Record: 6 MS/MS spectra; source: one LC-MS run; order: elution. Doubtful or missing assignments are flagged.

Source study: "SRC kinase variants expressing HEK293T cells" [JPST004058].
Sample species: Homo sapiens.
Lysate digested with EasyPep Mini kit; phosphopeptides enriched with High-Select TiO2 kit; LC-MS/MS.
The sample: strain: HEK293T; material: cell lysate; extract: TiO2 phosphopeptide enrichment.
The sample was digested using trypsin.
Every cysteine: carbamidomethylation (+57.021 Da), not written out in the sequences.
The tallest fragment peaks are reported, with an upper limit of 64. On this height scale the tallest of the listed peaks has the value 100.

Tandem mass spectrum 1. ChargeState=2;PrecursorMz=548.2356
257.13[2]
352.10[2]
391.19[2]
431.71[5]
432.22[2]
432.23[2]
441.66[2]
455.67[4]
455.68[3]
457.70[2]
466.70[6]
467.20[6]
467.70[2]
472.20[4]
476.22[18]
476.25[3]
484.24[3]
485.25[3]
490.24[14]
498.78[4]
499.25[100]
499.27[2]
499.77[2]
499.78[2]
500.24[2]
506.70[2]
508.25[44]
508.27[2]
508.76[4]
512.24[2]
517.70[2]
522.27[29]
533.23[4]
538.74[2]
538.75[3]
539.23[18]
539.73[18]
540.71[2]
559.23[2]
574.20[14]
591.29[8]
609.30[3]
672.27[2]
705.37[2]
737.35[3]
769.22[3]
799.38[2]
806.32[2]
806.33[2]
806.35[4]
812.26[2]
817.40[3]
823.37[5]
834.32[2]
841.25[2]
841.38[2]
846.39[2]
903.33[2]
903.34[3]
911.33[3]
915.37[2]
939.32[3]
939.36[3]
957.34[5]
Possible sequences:
  YSRS[Phospho]PYSR (0.60)
  YS[Phospho]RSPYSR (0.30)
Same sequence; the site is what is uncertain.
Peak identities under the best match:
257.13[2] (?)
352.10[2] (?)
391.19[2] (?)
431.71[5] (?)
432.22[2] (?)
432.23[2] (?)
441.66[2] (?)
455.67[4] (?)
455.68[3] (?)
457.70[2] (y7-H2O(2+))
466.70[6] (y7(2+))
467.20[6] (y7(2+) M+1)
467.70[2] (?)
472.20[4] (?)
476.22[18] (b4-H3PO4)
476.25[3] (?)
484.24[3] (?)
485.25[3] (?)
490.24[14] (?)
498.78[4] (?)
499.25[100] (parent-H3PO4(2+))
499.27[2] (?)
499.77[2] (?)
499.78[2] (?)
500.24[2] (?)
506.70[2] (?)
508.25[44] (?)
508.27[2] (?)
508.76[4] (?)
512.24[2] (?)
517.70[2] (?)
522.27[29] (y4)
533.23[4] (?)
538.74[2] (?)
538.75[3] (?)
539.23[18] (parent-H2O(2+))
539.73[18] (parent-NH3(2+))
540.71[2] (?)
559.23[2] (?)
574.20[14] (b4)
591.29[8] (y5-H3PO4)
609.30[3] (?)
672.27[2] (?)
705.37[2] (?)
737.35[3] (?)
769.22[3] (?)
799.38[2] (?)
806.32[2] (a6)
806.33[2] (?)
806.35[4] (?)
812.26[2] (?)
817.40[3] (?)
823.37[5] (b7-H3PO4)
834.32[2] (b6)
841.25[2] (?)
841.38[2] (?)
846.39[2] (?)
903.33[2] (?)
903.34[3] (b7-H2O)
911.33[3] (?)
915.37[2] (y7-NH3)
939.32[3] (?)
939.36[3] (?)
957.34[5] (?)

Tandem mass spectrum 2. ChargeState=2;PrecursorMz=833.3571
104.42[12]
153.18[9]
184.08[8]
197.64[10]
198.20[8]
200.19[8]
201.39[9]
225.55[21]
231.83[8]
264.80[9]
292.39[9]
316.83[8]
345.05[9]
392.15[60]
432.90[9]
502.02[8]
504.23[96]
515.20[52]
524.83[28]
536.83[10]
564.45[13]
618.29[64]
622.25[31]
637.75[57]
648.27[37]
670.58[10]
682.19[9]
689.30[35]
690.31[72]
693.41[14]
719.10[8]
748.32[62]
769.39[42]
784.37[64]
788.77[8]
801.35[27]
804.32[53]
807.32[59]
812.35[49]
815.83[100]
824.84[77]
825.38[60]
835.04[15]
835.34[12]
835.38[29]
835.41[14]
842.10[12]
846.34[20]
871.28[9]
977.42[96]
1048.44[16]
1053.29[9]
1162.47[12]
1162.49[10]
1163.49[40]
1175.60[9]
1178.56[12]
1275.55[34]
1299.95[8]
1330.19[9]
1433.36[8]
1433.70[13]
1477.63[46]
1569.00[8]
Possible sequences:
  STSDLDKDDASY[Phospho]LR (0.90)
Precursor error: +3.9 ppm
Intensity explained: 29%
Cleavages seen: 6 of 13
Peak identities:
104.42[12] (?)
153.18[9] (?)
184.08[8] (?)
197.64[10] (?)
198.20[8] (?)
200.19[8] (?)
201.39[9] (?)
225.55[21] (?)
231.83[8] (?)
264.80[9] (?)
292.39[9] (?)
316.83[8] (?)
345.05[9] (?)
392.15[60] (?)
432.90[9] (?)
502.02[8] (?)
504.23[96] (b5)
515.20[52] (?)
524.83[28] (?)
536.83[10] (?)
564.45[13] (?)
618.29[64] (?)
622.25[31] (?)
637.75[57] (?)
648.27[37] (?)
670.58[10] (?)
682.19[9] (?)
689.30[35] (y5)
690.31[72] (?)
693.41[14] (?)
719.10[8] (?)
748.32[62] (?)
769.39[42] (?)
784.37[64] (parent-H3PO4(2+))
788.77[8] (?)
801.35[27] (?)
804.32[53] (y6)
807.32[59] (?)
812.35[49] (?)
815.83[100] (?)
824.84[77] (parent-NH3(2+))
825.38[60] (?)
835.04[15] (?)
835.34[12] (?)
835.38[29] (?)
835.41[14] (?)
842.10[12] (?)
846.34[20] (?)
871.28[9] (?)
977.42[96] (b9)
1048.44[16] (b10)
1053.29[9] (?)
1162.47[12] (?)
1162.49[10] (y9)
1163.49[40] (?)
1175.60[9] (?)
1178.56[12] (?)
1275.55[34] (y10)
1299.95[8] (?)
1330.19[9] (?)
1433.36[8] (?)
1433.70[13] (?)
1477.63[46] (y12)
1569.00[8] (?)

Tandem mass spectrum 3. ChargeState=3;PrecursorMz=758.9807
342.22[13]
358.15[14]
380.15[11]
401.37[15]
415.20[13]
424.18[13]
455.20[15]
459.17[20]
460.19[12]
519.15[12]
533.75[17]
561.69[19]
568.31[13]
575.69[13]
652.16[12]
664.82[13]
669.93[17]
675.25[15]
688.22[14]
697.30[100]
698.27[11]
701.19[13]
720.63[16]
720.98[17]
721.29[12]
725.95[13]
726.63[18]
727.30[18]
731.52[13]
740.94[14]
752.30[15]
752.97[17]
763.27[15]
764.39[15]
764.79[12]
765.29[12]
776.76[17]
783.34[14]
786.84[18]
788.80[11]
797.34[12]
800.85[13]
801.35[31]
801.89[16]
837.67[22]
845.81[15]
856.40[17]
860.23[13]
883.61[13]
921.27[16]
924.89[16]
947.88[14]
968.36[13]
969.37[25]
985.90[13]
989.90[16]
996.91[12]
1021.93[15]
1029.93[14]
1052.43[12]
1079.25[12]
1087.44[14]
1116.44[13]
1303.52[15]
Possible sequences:
  DTY[Phospho]SKPSISGIESDDHCQR (0.75)
  DTYS[Phospho]KPSISGIESDDHCQR (0.10)
Same sequence; the site is what is uncertain.
Peak identities under the best match:
342.22[13] (?)
358.15[14] (y5(2+))
380.15[11] (?)
401.37[15] (?)
415.20[13] (?)
424.18[13] (?)
455.20[15] (?)
459.17[20] (y7(2+))
460.19[12] (?)
519.15[12] (?)
533.75[17] (?)
561.69[19] (?)
568.31[13] (?)
575.69[13] (?)
652.16[12] (?)
664.82[13] (?)
669.93[17] (?)
675.25[15] (b5)
688.22[14] (?)
697.30[100] (?)
698.27[11] (y5-NH3)
701.19[13] (?)
720.63[16] (y18(3+))
720.98[17] (?)
721.29[12] (?)
725.95[13] (?)
726.63[18] (?)
727.30[18] (?)
731.52[13] (?)
740.94[14] (?)
752.30[15] (?)
752.97[17] (parent-H2O(3+))
763.27[15] (?)
764.39[15] (?)
764.79[12] (?)
765.29[12] (?)
776.76[17] (?)
783.34[14] (?)
786.84[18] (?)
788.80[11] (?)
797.34[12] (?)
800.85[13] (y14(2+))
801.35[31] (?)
801.89[16] (?)
837.67[22] (?)
845.81[15] (?)
856.40[17] (y15-NH3(2+))
860.23[13] (?)
883.61[13] (?)
921.27[16] (?)
924.89[16] (?)
947.88[14] (?)
968.36[13] (?)
969.37[25] (?)
985.90[13] (?)
989.90[16] (?)
996.91[12] (?)
1021.93[15] (?)
1029.93[14] (y17(2+))
1052.43[12] (?)
1079.25[12] (?)
1087.44[14] (?)
1116.44[13] (b10)
1303.52[15] (y11)

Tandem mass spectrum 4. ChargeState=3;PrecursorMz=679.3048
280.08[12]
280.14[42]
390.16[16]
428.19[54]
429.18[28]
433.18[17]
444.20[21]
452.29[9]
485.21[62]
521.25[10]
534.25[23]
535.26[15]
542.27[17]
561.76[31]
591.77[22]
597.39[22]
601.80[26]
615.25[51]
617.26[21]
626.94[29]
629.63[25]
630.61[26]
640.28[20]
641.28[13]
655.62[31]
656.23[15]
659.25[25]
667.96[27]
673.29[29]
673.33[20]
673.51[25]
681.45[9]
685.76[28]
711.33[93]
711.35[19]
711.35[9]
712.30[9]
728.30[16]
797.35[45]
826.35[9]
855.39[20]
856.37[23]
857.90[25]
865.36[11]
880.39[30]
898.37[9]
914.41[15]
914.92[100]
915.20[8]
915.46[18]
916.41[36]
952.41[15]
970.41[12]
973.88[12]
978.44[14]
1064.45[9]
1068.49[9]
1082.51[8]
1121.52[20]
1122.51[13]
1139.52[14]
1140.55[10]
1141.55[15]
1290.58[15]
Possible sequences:
  AHAYGDPNAGLNSQLHY[Phospho]K (0.99)
Precursor error: -1.1 ppm
Intensity explained: 38%
Cleavages seen: 12 of 17
Peak identities:
280.08[12] (?)
280.14[42] (b3)
390.16[16] (?)
428.19[54] (y6(2+))
429.18[28] (?)
433.18[17] (?)
444.20[21] (?)
452.29[9] (?)
485.21[62] (y7(2+))
521.25[10] (?)
534.25[23] (b11(2+))
535.26[15] (?)
542.27[17] (?)
561.76[31] (y9-NH3(2+))
591.77[22] (?)
597.39[22] (?)
601.80[26] (?)
615.25[51] (b6)
617.26[21] (?)
626.94[29] (?)
629.63[25] (?)
630.61[26] (?)
640.28[20] (y4)
641.28[13] (?)
655.62[31] (y17(3+))
656.23[15] (?)
659.25[25] (?)
667.96[27] (?)
673.29[29] (parent-H2O(3+))
673.33[20] (?)
673.51[25] (?)
681.45[9] (?)
685.76[28] (?)
711.33[93] (y12(2+))
711.35[19] (?)
711.35[9] (?)
712.30[9] (b7)
728.30[16] (?)
797.35[45] (y14(2+))
826.35[9] (b8)
855.39[20] (?)
856.37[23] (?)
857.90[25] (?)
865.36[11] (?)
880.39[30] (?)
898.37[9] (?)
914.41[15] (y16(2+))
914.92[100] (?)
915.20[8] (?)
915.46[18] (?)
916.41[36] (?)
952.41[15] (?)
970.41[12] (?)
973.88[12] (?)
978.44[14] (?)
1064.45[9] (?)
1068.49[9] (?)
1082.51[8] (y8)
1121.52[20] (y9-H2O)
1122.51[13] (y9-NH3)
1139.52[14] (y9)
1140.55[10] (?)
1141.55[15] (?)
1290.58[15] (?)

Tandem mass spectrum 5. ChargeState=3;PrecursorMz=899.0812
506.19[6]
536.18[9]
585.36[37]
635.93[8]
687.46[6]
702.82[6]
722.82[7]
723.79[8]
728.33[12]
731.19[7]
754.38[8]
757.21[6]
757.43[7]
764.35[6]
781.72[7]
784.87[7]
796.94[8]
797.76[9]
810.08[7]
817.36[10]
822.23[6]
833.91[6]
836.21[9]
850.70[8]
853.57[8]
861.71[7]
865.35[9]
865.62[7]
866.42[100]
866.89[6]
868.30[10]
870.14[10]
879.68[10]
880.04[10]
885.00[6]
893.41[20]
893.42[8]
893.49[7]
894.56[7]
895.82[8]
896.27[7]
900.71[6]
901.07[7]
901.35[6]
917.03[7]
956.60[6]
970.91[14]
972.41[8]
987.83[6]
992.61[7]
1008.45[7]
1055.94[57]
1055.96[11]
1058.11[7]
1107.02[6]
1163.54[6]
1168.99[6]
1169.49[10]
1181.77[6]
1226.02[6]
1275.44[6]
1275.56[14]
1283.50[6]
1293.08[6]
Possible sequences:
  LGADESEEEGRRGS[Phospho]LSNAGDPEIVK (0.30)
  LGADES[Phospho]EEEGRRGSLSNAGDPEIVK (0.30)
Same sequence; the site is what is uncertain.
Peak identities under the best match:
506.19[6] (?)
536.18[9] (?)
585.36[37] (y5)
635.93[8] (?)
687.46[6] (?)
702.82[6] (?)
722.82[7] (?)
723.79[8] (?)
728.33[12] (b14-H3PO4(2+))
731.19[7] (?)
754.38[8] (?)
757.21[6] (?)
757.43[7] (?)
764.35[6] (?)
781.72[7] (?)
784.87[7] (b15-H3PO4(2+))
796.94[8] (?)
797.76[9] (?)
810.08[7] (?)
817.36[10] (?)
822.23[6] (?)
833.91[6] (?)
836.21[9] (?)
850.70[8] (?)
853.57[8] (?)
861.71[7] (?)
865.35[9] (?)
865.62[7] (?)
866.42[100] (parent-H3PO4(3+))
866.89[6] (?)
868.30[10] (?)
870.14[10] (?)
879.68[10] (?)
880.04[10] (?)
885.00[6] (?)
893.41[20] (parent-NH3(3+))
893.42[8] (?)
893.49[7] (?)
894.56[7] (?)
895.82[8] (?)
896.27[7] (?)
900.71[6] (?)
901.07[7] (?)
901.35[6] (?)
917.03[7] (?)
956.60[6] (?)
970.91[14] (?)
972.41[8] (?)
987.83[6] (?)
992.61[7] (?)
1008.45[7] (?)
1055.94[57] (b20(2+))
1055.96[11] (?)
1058.11[7] (?)
1107.02[6] (?)
1163.54[6] (?)
1168.99[6] (b22(2+))
1169.49[10] (b22(2+) M+1)
1181.77[6] (?)
1226.02[6] (?)
1275.44[6] (?)
1275.56[14] (?)
1283.50[6] (?)
1293.08[6] (?)

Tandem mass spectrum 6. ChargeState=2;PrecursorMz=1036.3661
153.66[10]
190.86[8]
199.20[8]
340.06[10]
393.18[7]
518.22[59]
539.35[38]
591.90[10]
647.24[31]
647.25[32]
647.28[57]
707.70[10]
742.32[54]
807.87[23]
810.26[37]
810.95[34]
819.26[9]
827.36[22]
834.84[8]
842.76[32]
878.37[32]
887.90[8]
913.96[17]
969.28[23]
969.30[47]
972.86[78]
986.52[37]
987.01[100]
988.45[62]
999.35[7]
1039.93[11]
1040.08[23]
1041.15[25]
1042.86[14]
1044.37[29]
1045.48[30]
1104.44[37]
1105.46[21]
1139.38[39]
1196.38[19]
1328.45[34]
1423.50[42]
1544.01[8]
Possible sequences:
  GHMCYCCPEMVEY[Phospho]QK (0.60)
Peak identities:
153.66[10] (?)
190.86[8] (?)
199.20[8] (?)
340.06[10] (?)
393.18[7] (?)
518.22[59] (?)
539.35[38] (?)
591.90[10] (?)
647.24[31] (y4)
647.25[32] (?)
647.28[57] (?)
707.70[10] (?)
742.32[54] (?)
807.87[23] (?)
810.26[37] (?)
810.95[34] (?)
819.26[9] (?)
827.36[22] (?)
834.84[8] (?)
842.76[32] (?)
878.37[32] (?)
887.90[8] (?)
913.96[17] (?)
969.28[23] (b7)
969.30[47] (?)
972.86[78] (?)
986.52[37] (?)
987.01[100] (?)
988.45[62] (?)
999.35[7] (y14-NH3(2+))
1039.93[11] (?)
1040.08[23] (?)
1041.15[25] (?)
1042.86[14] (?)
1044.37[29] (?)
1045.48[30] (?)
1104.44[37] (?)
1105.46[21] (?)
1139.38[39] (?)
1196.38[19] (?)
1328.45[34] (?)
1423.50[42] (y10)
1544.01[8] (?)